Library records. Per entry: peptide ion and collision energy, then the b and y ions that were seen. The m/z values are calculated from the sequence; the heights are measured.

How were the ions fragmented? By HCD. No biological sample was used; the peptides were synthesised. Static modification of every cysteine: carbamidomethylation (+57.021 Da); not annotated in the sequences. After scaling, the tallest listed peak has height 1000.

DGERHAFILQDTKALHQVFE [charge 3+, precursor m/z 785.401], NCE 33
<peaks>
148.0604 424 <y1>
295.1288 527 <y2>
298.1328 118 <b5(2+)>
333.6513 401 <b6(2+)>
394.1973 50 <y3>
407.1855 1000 <b7(2+)>
458.1994 93 <b4>
463.7276 568 <b8(2+)>
520.2696 163 <b9(2+)>
584.2989 128 <b10(2+)>
595.2583 106 <b5>
641.8124 142 <b11(2+)>
659.3148 71 <y5>
666.2954 200 <b6>
791.9023 153 <b14(2+)>
813.3638 561 <b7>
848.4443 102 <b15(2+)>
916.9738 304 <b16(2+)>
926.4479 451 <b8>
1030.5372 587 <b18(2+)>
1039.5320 216 <b9>
1167.5906 117 <b10>
1187.6055 80 <y10>
1282.6174 97 <b11>
</peaks>

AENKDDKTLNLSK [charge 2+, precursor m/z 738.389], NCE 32
<peaks>
147.1128 379 <y1>
201.0870 486 <b2>
234.1448 935 <y2>
315.1299 159 <b3>
347.2289 262 <y3>
461.2718 280 <y4>
558.2518 220 <b5>
565.2778 119 <b10(2+)>
574.3559 177 <y5>
581.3273 253 <y10(2+)>
621.8199 100 <b11(2+)>
638.3488 1000 <y11(2+)>
665.3359 189 <b12(2+)>
673.2787 219 <b6>
675.4036 230 <y6>
702.8701 173 <y12(2+)>
801.3737 104 <b7>
803.4985 311 <y7>
918.5255 202 <y8>
1015.5055 167 <b9>
1033.5524 786 <y9>
1129.5483 178 <b10>
1161.6473 171 <y10>
1242.6324 227 <b11>
1275.6903 97 <y11>
</peaks>

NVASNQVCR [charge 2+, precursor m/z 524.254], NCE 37
<peaks>
175.1190 86 <y1>
214.1186 251 <b2>
285.1557 69 <b3>
335.1496 82 <y2>
372.1878 3 <b4>
382.1794 4 <y6(2+)>
434.2180 72 <y3>
562.2766 66 <y4>
676.3195 105 <y5>
763.3516 409 <y6>
834.3887 1000 <y7>
933.4571 12 <y8>
</peaks>

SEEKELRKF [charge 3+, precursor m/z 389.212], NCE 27
<peaks>
166.0863 105 <y1>
217.0819 405 <b2>
282.1868 421 <y4(2+)>
294.1812 47 <y2>
346.1245 52 <b3>
346.7081 27 <y5(2+)>
410.7556 344 <y6(2+)>
436.7273 22 <b7(2+)>
450.2823 126 <y3>
474.2195 18 <b4>
475.2769 1000 <y7(2+)>
500.7747 167 <b8(2+)>
539.7982 415 <y8(2+)>
563.3664 197 <y4>
603.2620 134 <b5>
692.4090 476 <y5>
820.5040 46 <y6>
</peaks>

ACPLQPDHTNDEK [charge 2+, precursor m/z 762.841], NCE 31
<peaks>
147.1128 117 <y1>
232.0750 258 <b2>
276.1554 132 <y2>
442.2119 149 <b4>
606.2729 138 <y5>
647.3071 280 <y11(2+)>
743.3318 374 <y6>
955.4116 1000 <y8>
1293.6069 336 <y11>
</peaks>

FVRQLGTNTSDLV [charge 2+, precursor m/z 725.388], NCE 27
<peaks>
118.0863 31 <y1>
231.1703 305 <y2>
247.1441 84 <b2>
346.1973 28 <y3>
401.7321 4 <b7(2+)>
403.2452 92 <b3>
433.2293 27 <y4>
458.7536 58 <b8(2+)>
509.2774 249 <b9(2+)>
531.3038 93 <b4>
534.2770 27 <y5>
552.7935 37 <b10(2+)>
610.3069 1000 <b11(2+)>
644.3879 401 <b5>
648.3199 15 <y6>
666.8489 138 <b12(2+)>
701.4093 126 <b6>
749.3676 9 <y7>
802.4570 175 <b7>
806.3890 20 <y8>
916.4999 179 <b8>
919.4731 12 <y9>
1017.5476 122 <b9>
1047.5317 9 <y10>
1104.5796 119 <b10>
1203.6328 60 <y11>
1219.6066 648 <b11>
1332.6907 46 <b12>
</peaks>

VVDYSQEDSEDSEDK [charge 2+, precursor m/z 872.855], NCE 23
<peaks>
147.1128 69 <y1>
199.1441 705 <b2>
262.1397 211 <y2>
314.1711 911 <b3>
391.1823 99 <y3>
477.2344 397 <b4>
478.2144 277 <y4>
564.2664 227 <b5>
591.2256 15 <y10(2+)>
593.2413 275 <y5>
634.7417 140 <y11(2+)>
692.3250 250 <b6>
716.2733 242 <y12(2+)>
722.2839 171 <y6>
773.7868 736 <y13(2+)>
809.3159 359 <y7>
821.3676 309 <b7>
823.3210 273 <y14(2+)>
924.3429 673 <y8>
936.3945 189 <b8>
1023.4266 56 <b9>
1053.3855 710 <y9>
1152.4691 75 <b10>
1181.4441 483 <y10>
1267.4961 108 <b11>
1268.4761 1000 <y11>
1354.5281 25 <b12>
1431.5394 294 <y12>
1483.5707 38 <b13>
1546.5664 553 <y13>
1598.5977 29 <b14>
</peaks>

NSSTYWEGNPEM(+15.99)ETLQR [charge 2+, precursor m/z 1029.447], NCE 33
<peaks>
175.1190 228 <y1>
202.0822 507 <b2>
289.1143 56 <b3>
303.1775 173 <y2>
390.1619 87 <b4>
416.2616 157 <y3>
510.2449 71 <y8(2+)>
517.3093 249 <y4>
553.2253 65 <b5>
646.3519 138 <y5>
739.3046 108 <b6>
753.3381 29 <y12(2+)>
793.3873 123 <y6>
868.3472 104 <b7>
922.4299 48 <y7>
925.3687 34 <b8>
1019.4826 1000 <y8>
1039.4116 23 <b9>
1133.5255 150 <y9>
1190.5470 639 <y10>
1319.5896 393 <y11>
1505.6689 275 <y12>
1668.7323 77 <y13>
1769.7799 24 <y14>
</peaks>

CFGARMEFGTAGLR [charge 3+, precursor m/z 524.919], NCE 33
<peaks>
175.1190 225 <y1>
345.2245 79 <y3>
361.2032 84 <y7(2+)>
416.2616 366 <y4>
517.3093 55 <y5>
569.2953 54 <y10(2+)>
574.3307 137 <y6>
604.8138 62 <y11(2+)>
633.3246 1000 <y12(2+)>
706.8588 275 <y13(2+)>
721.3992 124 <y7>
850.4418 31 <y8>
852.3491 62 <b7>
981.4822 27 <y9>
</peaks>

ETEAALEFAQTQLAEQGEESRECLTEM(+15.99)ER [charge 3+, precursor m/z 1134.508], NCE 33
<peaks>
175.1190 366 <y1>
231.0975 267 <b2>
341.1472 103 <y5(2+)>
360.1401 253 <b3>
431.1772 356 <b4>
502.2144 351 <b5>
615.2985 252 <b6>
728.3138 148 <y11(2+)>
744.3410 195 <b7>
821.3458 174 <y13(2+)>
885.3751 220 <y14(2+)>
949.8964 111 <y15(2+)>
954.4019 126 <y7>
985.4149 228 <y16(2+)>
1041.9569 291 <y17(2+)>
1105.9862 228 <y18(2+)>
1156.5101 480 <y19(2+)>
1220.5394 344 <y20(2+)>
1224.5616 710 <b22(2+)>
1256.0580 701 <y21(2+)>
1329.5922 1000 <y22(2+)>
1394.1134 866 <y23(2+)>
1486.1741 302 <y25(2+)>
</peaks>

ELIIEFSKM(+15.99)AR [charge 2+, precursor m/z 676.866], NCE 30
<peaks>
175.1190 54 <y1>
243.1339 1000 <b2>
246.1561 33 <y2>
356.2180 575 <b3>
378.1971 55 <y6(2+)>
393.1915 62 <y3>
442.7184 130 <y7(2+)>
469.3021 87 <b4>
499.2604 453 <y8(2+)>
521.2864 85 <y4>
555.8024 529 <y9(2+)>
598.3447 50 <b5>
608.3185 253 <y5>
612.3445 113 <y10(2+)>
755.3868 537 <y6>
884.4294 845 <y7>
997.5135 734 <y8>
1110.5975 175 <y9>
</peaks>

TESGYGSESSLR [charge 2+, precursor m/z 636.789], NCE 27
<peaks>
175.1190 51 <y1>
231.0975 914 <b2>
288.2030 25 <y2>
318.1296 153 <b3>
375.1510 74 <b4>
375.2350 49 <y3>
449.7169 90 <y8(2+)>
462.2671 137 <y4>
478.2276 18 <y9(2+)>
521.7437 149 <y10(2+)>
538.2144 60 <b5>
586.2650 20 <y11(2+)>
591.3097 111 <y5>
595.2358 11 <b6>
678.3417 189 <y6>
682.2679 6 <b7>
735.3632 848 <y7>
811.3104 5 <b8>
898.4265 194 <y8>
955.4479 291 <y9>
985.3745 1 <b10>
1042.4800 1000 <y10>
1098.4586 1 <b11>
1171.5226 14 <y11>
</peaks>

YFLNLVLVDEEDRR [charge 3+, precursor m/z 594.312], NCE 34
<peaks>
166.1137 42 <y2(2+)>
175.1190 122 <y1>
288.1484 5 <y4(2+)>
311.1390 203 <b2>
331.2201 244 <y2>
352.6697 109 <y5(2+)>
410.1832 26 <y6(2+)>
424.2231 8 <b3>
446.2470 21 <y3>
459.7174 49 <y7(2+)>
516.2595 143 <y8(2+)>
538.2660 7 <b4>
565.7936 260 <y9(2+)>
575.2896 20 <y4>
622.3357 186 <y10(2+)>
679.3572 464 <y11(2+)>
704.3322 98 <y5>
735.8992 1000 <y12(2+)>
809.4334 343 <y13(2+)>
819.3591 39 <y6>
918.4276 34 <y7>
1031.5116 46 <y8>
1130.5801 21 <y9>
</peaks>